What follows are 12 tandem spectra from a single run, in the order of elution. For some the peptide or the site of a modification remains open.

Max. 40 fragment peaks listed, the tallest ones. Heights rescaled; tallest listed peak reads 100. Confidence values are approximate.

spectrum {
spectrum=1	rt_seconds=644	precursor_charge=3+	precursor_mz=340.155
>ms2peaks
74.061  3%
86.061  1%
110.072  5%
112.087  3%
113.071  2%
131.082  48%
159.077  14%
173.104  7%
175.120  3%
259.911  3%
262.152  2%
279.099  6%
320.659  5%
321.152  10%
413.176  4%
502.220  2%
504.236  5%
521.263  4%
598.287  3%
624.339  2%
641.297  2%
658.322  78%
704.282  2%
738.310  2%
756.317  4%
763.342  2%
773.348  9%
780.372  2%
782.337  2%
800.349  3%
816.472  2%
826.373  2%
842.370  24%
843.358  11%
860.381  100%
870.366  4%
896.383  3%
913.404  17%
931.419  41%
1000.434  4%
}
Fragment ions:
110.072 imm. H
112.087 imm. R-NH3
131.082 a2
159.077 b2
175.120 y1
262.152 y2
320.659 y5-H2O++
321.152 y5-NH3++
504.236 y4-NH3
521.263 y4
641.297 y5-NH3
658.322 y5
756.317 y6-NH3
773.348 y6
842.370 y7-H2O
843.358 y7-NH3
860.381 y7
913.404 y8-H2O
931.419 y8
Proposed peptide: SASDHCRSR - near certain
Bonds covered: 7 of 8
Precursor neutral mass: 1017.443 Da

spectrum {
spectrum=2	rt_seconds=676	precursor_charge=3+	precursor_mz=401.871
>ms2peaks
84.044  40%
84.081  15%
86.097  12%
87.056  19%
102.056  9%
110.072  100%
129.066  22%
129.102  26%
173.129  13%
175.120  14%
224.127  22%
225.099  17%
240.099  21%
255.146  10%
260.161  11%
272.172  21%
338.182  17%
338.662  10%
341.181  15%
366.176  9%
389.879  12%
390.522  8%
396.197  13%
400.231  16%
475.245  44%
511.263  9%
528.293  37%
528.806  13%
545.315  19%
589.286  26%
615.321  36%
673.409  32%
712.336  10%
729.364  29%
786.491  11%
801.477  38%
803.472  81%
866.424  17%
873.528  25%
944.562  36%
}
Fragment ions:
84.044 imm. Q-NH3
86.097 imm. L/I
87.056 imm. N
110.072 imm. H
175.120 y1
225.099 b2
255.146 y2-NH3
272.172 y2
338.182 b3
338.662 b6++
396.197 parent-NH3+++
400.231 y3
475.245 b4
511.263 y4-NH3
528.293 y4
589.286 b5
615.321 y5
712.336 y6-NH3
729.364 y6
866.424 y7
Proposed peptide: HSIHNSQQPR - near certain
Bonds covered: 8 of 9
Precursor neutral mass: 1202.591 Da

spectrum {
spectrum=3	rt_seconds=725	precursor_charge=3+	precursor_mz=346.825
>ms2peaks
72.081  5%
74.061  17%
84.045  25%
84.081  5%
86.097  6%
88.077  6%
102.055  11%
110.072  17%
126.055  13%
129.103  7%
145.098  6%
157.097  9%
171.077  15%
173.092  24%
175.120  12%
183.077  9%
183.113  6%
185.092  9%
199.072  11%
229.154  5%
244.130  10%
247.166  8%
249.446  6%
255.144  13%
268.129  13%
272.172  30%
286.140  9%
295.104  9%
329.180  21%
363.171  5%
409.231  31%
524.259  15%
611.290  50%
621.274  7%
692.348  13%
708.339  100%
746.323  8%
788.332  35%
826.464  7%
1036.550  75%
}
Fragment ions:
84.045 imm. E-H2O
102.055 a1
110.072 imm. H
157.097 int PS-CO
175.120 y1
185.092 int PS
199.072 b2-H2O
255.144 y2-NH3
272.172 y2
409.231 y3
524.259 y4
611.290 y5
708.339 y6
Proposed peptide: ESNPSDHPR - near certain
Bonds covered: 6 of 8
Precursor neutral mass: 1037.453 Da

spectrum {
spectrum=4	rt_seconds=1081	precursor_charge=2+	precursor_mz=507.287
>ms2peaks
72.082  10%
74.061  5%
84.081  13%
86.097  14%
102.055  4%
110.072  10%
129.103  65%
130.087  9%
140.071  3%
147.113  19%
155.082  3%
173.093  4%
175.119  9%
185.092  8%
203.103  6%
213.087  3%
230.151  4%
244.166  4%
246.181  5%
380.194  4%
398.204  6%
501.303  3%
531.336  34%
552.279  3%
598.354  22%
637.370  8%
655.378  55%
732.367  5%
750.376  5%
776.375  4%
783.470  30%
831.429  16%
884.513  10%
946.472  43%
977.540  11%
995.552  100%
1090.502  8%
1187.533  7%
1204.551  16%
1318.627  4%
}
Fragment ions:
72.082 imm. V
74.061 imm. T
84.081 imm. K-NH3
102.055 a1
129.103 y1-H2O
130.087 y1-NH3
147.113 y1
203.103 a2
213.087 b2-H2O
246.181 y2
398.204 b4-H2O
501.303 y5
552.279 b6-H2O
598.354 y6
637.370 y7-H2O
655.378 y7
750.376 b8-H2O
783.470 y8
884.513 y9
Proposed peptide: ETKGPGPTVK - near certain
Bonds covered: 7 of 9
Precursor neutral mass: 1012.559 Da

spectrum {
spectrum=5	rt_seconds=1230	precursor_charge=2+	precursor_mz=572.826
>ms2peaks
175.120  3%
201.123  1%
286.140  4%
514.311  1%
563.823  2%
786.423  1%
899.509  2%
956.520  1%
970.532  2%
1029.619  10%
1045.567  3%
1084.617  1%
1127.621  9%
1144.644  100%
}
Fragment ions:
175.120 y1
201.123 a2
563.823 parent-H2O++
786.423 y7-NH3
899.509 y8-NH3
970.532 b9
1029.619 y9
1144.644 parent
Proposed peptide: DIITRKGGER - toss-up
Precursor neutral mass: 1143.637 Da

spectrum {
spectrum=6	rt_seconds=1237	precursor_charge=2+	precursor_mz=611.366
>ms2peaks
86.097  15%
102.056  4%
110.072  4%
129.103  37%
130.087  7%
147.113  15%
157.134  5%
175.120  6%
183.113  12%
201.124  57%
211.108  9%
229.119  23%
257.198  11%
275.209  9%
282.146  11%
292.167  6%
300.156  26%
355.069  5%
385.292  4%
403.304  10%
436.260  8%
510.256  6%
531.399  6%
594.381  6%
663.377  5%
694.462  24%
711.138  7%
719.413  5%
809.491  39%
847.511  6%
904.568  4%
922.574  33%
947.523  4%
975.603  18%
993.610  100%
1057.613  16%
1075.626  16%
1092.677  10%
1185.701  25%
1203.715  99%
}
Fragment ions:
86.097 imm. L/I
102.056 a1
129.103 y1-H2O
130.087 y1-NH3
147.113 y1
201.124 a2
211.108 b2-H2O
229.119 b2
257.198 y2-H2O
275.209 y2
282.146 b3-H2O
292.167 int YK
300.156 b3
385.292 y3-H2O
403.304 y3
510.256 b5-H2O
531.399 y4
694.462 y5
809.491 y6
904.568 y7-H2O
922.574 y7
947.523 b8
975.603 y8-H2O
993.610 y8
1057.613 b9-H2O
1075.626 b9
1092.677 y9
Proposed peptide: EVALDYKKKK - near certain
Bonds covered: 9 of 9
Precursor neutral mass: 1220.717 Da

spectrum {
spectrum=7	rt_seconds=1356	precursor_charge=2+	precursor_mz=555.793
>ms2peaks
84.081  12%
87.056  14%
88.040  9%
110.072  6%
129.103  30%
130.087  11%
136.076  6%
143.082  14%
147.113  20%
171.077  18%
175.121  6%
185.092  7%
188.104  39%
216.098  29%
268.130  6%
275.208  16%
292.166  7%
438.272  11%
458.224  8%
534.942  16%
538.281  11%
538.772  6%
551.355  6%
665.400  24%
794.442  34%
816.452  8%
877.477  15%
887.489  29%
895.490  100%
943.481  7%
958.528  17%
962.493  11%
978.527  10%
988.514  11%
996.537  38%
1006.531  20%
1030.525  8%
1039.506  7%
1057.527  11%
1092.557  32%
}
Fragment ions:
84.081 imm. K-NH3
87.056 a1
129.103 y1-H2O
130.087 y1-NH3
136.076 imm. Y
147.113 y1
188.104 a2
216.098 b2
275.208 y2
292.166 int YK
438.272 y3
458.224 int TENL
551.355 y4
665.400 y5
794.442 y6
877.477 y7-H2O
895.490 y7
978.527 y8-H2O
996.537 y8
Proposed peptide: NTTENLYKK - near certain
Bonds covered: 8 of 8
Precursor neutral mass: 1109.571 Da

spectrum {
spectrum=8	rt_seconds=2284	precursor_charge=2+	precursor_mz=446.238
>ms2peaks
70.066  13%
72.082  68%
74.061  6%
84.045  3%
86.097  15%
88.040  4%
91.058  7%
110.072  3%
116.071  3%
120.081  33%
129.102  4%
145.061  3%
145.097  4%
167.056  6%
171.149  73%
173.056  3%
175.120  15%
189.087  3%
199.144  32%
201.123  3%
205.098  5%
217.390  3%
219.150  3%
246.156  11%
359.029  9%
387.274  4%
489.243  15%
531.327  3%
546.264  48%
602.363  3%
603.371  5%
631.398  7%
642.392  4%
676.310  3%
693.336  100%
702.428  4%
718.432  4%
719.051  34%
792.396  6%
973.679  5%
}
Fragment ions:
72.082 imm. V
84.045 imm. E-H2O
120.081 imm. F
171.149 a2
175.120 y1
199.144 b2
205.098 int FG
246.156 y2
489.243 y5
546.264 y6
676.310 y7-NH3
693.336 y7
792.396 y8
Proposed peptide: VVFGGGEAR - near certain
Bonds covered: 6 of 8
Precursor neutral mass: 890.461 Da

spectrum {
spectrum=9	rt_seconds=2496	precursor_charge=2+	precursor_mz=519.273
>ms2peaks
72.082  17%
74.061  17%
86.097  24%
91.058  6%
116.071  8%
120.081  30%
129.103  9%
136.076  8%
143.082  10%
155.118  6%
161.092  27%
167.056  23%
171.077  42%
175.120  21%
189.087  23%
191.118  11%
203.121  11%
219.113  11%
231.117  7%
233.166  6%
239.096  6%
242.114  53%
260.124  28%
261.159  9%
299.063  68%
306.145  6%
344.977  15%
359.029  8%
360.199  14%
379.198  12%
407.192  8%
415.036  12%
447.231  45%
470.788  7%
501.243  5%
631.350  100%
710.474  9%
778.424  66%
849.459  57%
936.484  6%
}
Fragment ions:
74.061 a1
86.097 imm. L/I
120.081 imm. F
161.092 a2
171.077 b2-H2O
175.120 y1
189.087 b2
191.118 int AF-CO
219.113 int AF
233.166 int FL-CO
242.114 b3-H2O
260.124 b3
261.159 int FL
306.145 int SAF
360.199 y3
379.198 a4
407.192 b4
447.231 y4
501.243 y5-NH3
631.350 y6
778.424 y7
849.459 y8
936.484 y9
Proposed peptide: TSAFLASGQR - near certain
Bonds covered: 7 of 9
Precursor neutral mass: 1036.531 Da

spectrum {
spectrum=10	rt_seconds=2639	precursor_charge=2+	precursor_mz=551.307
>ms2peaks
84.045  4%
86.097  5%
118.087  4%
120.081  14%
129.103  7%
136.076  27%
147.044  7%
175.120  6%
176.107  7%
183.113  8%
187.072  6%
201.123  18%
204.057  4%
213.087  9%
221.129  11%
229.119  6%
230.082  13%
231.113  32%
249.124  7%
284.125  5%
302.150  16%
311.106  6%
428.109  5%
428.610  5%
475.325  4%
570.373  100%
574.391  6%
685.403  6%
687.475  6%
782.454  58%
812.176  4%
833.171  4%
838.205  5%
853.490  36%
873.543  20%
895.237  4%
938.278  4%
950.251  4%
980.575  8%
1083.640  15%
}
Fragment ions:
86.097 imm. L/I
120.081 imm. F
175.120 y1
213.087 int PD
221.129 a2
231.113 b2-H2O
249.124 b2
284.125 int APD
302.150 b3-H2O
570.373 y5
685.403 y6
782.454 y7
853.490 y8
Proposed peptide: FTAPDPGLKR - near certain
Bonds covered: 5 of 9
Precursor neutral mass: 1100.599 Da
Further peaks fit a co-eluting peptide: EVGELVKVTK/2 at m/z 551.33, with b2 229.119, y4 475.325, y5 574.391, y6 687.475, y8 873.543

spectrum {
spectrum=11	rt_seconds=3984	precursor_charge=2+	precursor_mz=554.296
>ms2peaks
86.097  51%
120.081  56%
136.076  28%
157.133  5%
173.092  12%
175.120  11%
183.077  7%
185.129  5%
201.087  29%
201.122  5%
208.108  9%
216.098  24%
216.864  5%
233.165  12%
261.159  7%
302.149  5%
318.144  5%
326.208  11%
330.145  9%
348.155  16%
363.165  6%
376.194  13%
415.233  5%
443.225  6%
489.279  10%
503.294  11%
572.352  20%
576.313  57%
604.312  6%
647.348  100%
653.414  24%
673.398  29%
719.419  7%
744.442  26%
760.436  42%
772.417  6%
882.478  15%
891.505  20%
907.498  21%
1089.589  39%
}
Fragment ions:
86.097 imm. L/I
120.081 imm. F
157.133 int LA-CO
173.092 a2
175.120 y1
183.077 b2-H2O
185.129 int LA
201.087 b2
201.122 int SL
233.165 int FL-CO
261.159 int FL
330.145 b3-H2O
348.155 b3
376.194 y3
443.225 b4-H2O
489.279 y4
576.313 y5
647.348 y6
760.436 y7
907.498 y8
Proposed peptide: EAFLASLSNR - near certain
Bonds covered: 7 of 9
Precursor neutral mass: 1106.577 Da

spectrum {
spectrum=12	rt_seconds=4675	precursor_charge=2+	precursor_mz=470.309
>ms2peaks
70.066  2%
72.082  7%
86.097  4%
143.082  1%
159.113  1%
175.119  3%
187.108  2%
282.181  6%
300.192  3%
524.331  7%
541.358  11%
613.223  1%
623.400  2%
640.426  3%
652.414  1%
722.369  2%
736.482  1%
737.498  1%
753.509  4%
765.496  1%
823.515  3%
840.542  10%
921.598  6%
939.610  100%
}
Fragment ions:
70.066 imm. P
72.082 imm. V
86.097 imm. L/I
159.113 a2
175.119 y1
187.108 b2
282.181 b3-H2O
300.192 b3
524.331 y4-NH3
541.358 y4
623.400 y5-NH3
640.426 y5
652.414 b6
736.482 y6-NH3
753.509 y6
765.496 b7
823.515 y7-NH3
840.542 y7
939.610 parent
Proposed peptide: VSLVPRLR - near certain
Bonds covered: 6 of 7
Precursor neutral mass: 938.603 Da

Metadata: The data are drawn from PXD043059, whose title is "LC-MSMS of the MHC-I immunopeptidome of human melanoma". The analysed material came from Homo sapiens. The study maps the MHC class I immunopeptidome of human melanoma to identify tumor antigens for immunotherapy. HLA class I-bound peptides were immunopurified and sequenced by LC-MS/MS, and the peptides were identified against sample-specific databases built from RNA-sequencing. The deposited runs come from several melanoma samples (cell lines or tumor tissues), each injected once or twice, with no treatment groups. Sample details: extract: MHC class I immunoprecipitated peptides. The workflow contained no protease digestion step. Instrument of acquisition: orbitrap.